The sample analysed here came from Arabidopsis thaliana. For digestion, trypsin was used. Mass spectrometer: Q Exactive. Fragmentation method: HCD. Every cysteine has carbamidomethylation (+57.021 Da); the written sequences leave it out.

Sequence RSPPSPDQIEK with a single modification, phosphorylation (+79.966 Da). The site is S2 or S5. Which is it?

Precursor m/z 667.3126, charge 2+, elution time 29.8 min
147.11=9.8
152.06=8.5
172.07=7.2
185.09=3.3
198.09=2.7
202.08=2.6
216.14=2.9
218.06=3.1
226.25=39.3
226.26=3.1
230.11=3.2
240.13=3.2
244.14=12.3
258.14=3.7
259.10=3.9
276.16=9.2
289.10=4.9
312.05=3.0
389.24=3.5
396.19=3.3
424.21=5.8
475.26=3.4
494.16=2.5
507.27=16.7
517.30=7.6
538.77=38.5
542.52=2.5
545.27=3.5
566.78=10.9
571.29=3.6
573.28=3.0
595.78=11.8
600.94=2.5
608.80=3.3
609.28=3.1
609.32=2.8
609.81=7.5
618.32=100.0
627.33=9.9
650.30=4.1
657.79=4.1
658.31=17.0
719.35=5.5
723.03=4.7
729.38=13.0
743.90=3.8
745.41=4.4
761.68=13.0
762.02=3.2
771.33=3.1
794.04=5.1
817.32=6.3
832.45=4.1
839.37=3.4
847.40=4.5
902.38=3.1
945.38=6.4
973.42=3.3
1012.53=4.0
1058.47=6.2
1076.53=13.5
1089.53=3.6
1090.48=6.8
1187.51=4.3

RSPPS(+79.97)PDQIEK, modified at S5. S5, not S2, is consistent with b2 at 244.14 and y9 at 1090.48.

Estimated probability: 99%
Peaks accounted for: y1 = 147.11 | internal SP = 185.09 | a2 = 216.14 | b2 = 244.14 | y2-H2O = 258.14 | y2 = 276.16 | y3 = 389.24 | b8-H3PO4^2+ = 424.21 | b5-H3PO4 = 507.27 | y4 = 517.30 | b10-H3PO4^2+ = 545.27 | precursor-H3PO4^2+ = 618.32 | precursor-H2O^2+ = 658.31 | b7-H3PO4 = 719.35 | y6 = 729.38 | b7 = 817.32 | b8-H3PO4 = 847.40 | b8 = 945.38 | b9 = 1058.47 | b10-H3PO4 = 1089.53 | y9 = 1090.48 | b10 = 1187.51